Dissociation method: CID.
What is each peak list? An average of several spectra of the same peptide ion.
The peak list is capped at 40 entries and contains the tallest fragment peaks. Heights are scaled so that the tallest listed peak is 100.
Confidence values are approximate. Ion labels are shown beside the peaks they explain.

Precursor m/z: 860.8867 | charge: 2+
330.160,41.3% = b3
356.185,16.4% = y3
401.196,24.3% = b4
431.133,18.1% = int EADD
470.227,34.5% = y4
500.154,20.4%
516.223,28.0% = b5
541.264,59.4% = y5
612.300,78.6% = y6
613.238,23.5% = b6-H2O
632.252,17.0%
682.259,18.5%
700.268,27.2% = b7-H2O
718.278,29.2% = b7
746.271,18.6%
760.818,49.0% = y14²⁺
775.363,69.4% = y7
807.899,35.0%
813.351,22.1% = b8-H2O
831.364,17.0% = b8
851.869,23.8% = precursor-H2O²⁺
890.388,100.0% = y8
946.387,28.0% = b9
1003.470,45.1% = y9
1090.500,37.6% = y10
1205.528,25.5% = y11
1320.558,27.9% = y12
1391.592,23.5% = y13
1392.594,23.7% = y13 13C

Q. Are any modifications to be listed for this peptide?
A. No modifications to list.

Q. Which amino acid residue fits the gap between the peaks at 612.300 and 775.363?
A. For a gap of 163.063, the match is tyrosine (Y), with residue mass 163.063.

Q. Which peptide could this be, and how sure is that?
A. SIEADDSLDYAANLSH (0.99)

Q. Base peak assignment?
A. The ion observed at m/z 890.388 is y8. It represents the last 8 residues (DYAANLSH), charge 1+.